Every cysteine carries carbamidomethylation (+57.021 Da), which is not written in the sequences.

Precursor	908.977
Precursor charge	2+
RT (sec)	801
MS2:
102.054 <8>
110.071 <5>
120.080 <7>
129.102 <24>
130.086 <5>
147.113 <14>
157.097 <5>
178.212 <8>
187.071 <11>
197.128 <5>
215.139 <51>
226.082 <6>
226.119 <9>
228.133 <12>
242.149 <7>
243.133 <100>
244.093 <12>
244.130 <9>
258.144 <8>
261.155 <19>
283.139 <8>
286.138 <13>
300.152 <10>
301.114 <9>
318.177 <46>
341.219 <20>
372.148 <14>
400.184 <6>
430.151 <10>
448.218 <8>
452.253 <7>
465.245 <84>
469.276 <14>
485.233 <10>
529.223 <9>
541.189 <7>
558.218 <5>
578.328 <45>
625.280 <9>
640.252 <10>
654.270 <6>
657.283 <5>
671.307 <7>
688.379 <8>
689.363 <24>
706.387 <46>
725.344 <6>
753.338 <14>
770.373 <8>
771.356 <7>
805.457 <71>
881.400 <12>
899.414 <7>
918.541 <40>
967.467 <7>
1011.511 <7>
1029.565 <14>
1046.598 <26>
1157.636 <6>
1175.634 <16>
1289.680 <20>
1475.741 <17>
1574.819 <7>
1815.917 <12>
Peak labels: [(102.054, "E immonium"), (120.080, "F immonium"), (129.102, "y1-H2O"), (130.086, "y1-NH3"), (147.113, "y1"), (157.097, "int VG"), (187.071, "int GE"), (215.139, "a2"), (226.082, "int EN-H2O"), (228.133, "int VQ"), (242.149, "int QI"), (243.133, "b2"), (244.093, "int EN"), (244.130, "y2-NH3"), (261.155, "y2"), (286.138, "int EVG"), (301.114, "int GEN"), (318.177, "y3"), (341.219, "int QIV"), (372.148, "int NEQ"), (400.184, "int VGEN"), (448.218, "y4-NH3"), (465.245, "y4"), (469.276, "int QIVQ"), (485.233, "int NEQI"), (578.328, "y5"), (625.280, "b6-NH3"), (689.363, "y6-NH3"), (706.387, "y6"), (753.338, "b7-H2O"), (771.356, "b7"), (805.457, "y7"), (881.400, "b8-H2O"), (899.414, "b8"), (918.541, "y8"), (1029.565, "y9-NH3"), (1046.598, "y9"), (1157.636, "y10-H2O"), (1175.634, "y10"), (1289.680, "y11"), (1475.741, "y13"), (1574.819, "y14")]
Peptide: LEVGENEQIVQIFGNK
Confidence in the match: almost certain, 99%
Mods: none | Cleavages seen: 13 of 15 | Measured neutral mass: 1815.939 Da | Order taken from the database: L1-E2, G4-E5

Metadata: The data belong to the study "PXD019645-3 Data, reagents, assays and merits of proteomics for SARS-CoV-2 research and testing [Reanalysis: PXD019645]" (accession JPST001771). The sample: material: cells. The protease used was trypsin. Data acquired on Orbitrap Fusion Lumos.